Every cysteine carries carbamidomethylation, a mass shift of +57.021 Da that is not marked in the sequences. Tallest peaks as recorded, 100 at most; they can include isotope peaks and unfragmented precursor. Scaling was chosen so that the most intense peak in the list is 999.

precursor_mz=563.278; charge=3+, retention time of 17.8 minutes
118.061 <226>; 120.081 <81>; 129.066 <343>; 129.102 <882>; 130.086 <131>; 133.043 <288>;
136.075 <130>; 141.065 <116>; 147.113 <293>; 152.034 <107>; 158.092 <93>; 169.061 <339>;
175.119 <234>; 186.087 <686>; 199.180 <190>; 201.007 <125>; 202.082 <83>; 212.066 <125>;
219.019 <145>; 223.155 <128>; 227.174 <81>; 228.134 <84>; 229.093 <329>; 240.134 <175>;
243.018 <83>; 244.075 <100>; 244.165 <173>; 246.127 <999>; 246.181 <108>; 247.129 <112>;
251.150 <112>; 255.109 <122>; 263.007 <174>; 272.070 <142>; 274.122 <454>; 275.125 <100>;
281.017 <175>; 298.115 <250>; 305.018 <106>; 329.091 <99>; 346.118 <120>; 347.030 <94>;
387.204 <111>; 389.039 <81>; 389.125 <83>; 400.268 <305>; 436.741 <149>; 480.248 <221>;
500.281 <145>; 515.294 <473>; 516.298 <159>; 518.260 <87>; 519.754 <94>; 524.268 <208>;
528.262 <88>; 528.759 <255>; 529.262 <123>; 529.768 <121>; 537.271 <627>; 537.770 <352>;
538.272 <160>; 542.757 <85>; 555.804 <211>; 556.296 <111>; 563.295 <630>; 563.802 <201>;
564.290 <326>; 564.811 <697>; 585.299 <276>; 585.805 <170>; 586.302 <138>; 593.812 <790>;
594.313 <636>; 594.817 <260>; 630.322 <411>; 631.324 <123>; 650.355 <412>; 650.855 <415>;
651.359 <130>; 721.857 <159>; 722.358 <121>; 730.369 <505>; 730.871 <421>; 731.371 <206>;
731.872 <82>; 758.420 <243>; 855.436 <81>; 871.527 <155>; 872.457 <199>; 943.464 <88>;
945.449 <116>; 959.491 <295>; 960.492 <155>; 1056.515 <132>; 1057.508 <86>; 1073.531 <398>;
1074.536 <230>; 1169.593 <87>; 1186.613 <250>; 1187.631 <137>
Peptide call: (+43.01)-GQCIINSNKDDRPK [99%]
Modified residues: carbamylation on the N-terminus | Elemental formula: C67H114N24O25S | Calculated mass: 1686.8108 Da | Backbone bonds with an ion: 12 of 13 | From protein: Afamin (AFM, P43652) | Residues: 311-324 | Precursor neutral mass: 1686.812 Da
Ion assignments: 129.10 y1-H2O, 130.09 y1-NH3, 133.04 imm. C(cam), 147.11 y1, 199.18 internal-II-CO, 202.08 internal-NS, 212.07 b2-NH3, 227.17 internal-II, 228.13 internal-IN, 229.09 b2, 244.17 y2, 246.13 internal-CI-CO, 247.13 internal-CI-CO iso1, 274.12 internal-CI, 275.13 internal-CI iso1, 387.20 internal-CII, 389.13 b3, 400.27 y3, 480.25 y8(2+), 515.29 y4, 516.30 y4 iso1, 528.26 y9-H2O(2+), 528.76 y9-NH3(2+), 529.26 y9-NH3(2+) iso1, 529.77 y9-NH3(2+) iso2, 537.27 y9(2+), 537.77 y9(2+) iso1, 538.27 y9(2+) iso2, 585.30 y10-NH3(2+), 585.81 y10-NH3(2+) iso1, 586.30 y10-NH3(2+) iso2, 593.81 y10(2+), 594.31 y10(2+) iso1, 594.82 y10(2+) iso2, 630.32 y5, 631.32 y5 iso1, 650.36 y11(2+), 650.86 y11(2+) iso1, 651.36 y11(2+) iso2, 721.86 y12-NH3(2+), 722.36 y12-NH3(2+) iso1, 730.37 y12(2+), 730.87 y12(2+) iso1, 731.37 y12(2+) iso2, 731.87 y12(2+) iso3, 758.42 y6, 855.44 y7-NH3, 872.46 y7, 959.49 y8, 960.49 y8 iso1, 1056.52 y9-NH3, 1073.53 y9, 1074.54 y9 iso1, 1169.59 y10-NH3, 1186.61 y10

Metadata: Derived from Homo sapiens. The enzyme used for digestion was trypsin. Fragment ions were generated by HCD.